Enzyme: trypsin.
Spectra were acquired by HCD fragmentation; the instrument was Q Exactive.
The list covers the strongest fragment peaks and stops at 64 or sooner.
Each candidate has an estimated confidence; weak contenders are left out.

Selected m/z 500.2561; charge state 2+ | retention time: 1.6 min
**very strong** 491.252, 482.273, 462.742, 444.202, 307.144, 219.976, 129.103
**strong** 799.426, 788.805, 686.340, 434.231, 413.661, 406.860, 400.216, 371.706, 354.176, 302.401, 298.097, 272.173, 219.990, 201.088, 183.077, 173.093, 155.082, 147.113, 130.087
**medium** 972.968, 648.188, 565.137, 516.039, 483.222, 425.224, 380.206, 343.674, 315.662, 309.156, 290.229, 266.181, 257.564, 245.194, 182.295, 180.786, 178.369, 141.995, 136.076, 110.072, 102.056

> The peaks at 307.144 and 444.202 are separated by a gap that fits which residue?
The observed gap, 137.058, agrees with the residue mass of histidine (H), 137.059.

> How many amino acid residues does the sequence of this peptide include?
A total of 7 residues.

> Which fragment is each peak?
102.056 a1, 110.072 H immonium, 129.103 y1-18, 130.087 y1-17, 147.113 y1, 173.093 a2, 183.077 b2-18, 201.088 b2, 307.144 y2, 343.674 y4^2, 400.216 y5^2, 444.202 y3, 491.252 precursor-18^2, 686.340 y4, 799.426 y5

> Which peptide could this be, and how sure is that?
EALK[GG]HC[Carbamidomethyl]K (almost certain)

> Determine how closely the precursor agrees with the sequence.
Expected m/z 500.2557; deviation +0.9 ppm.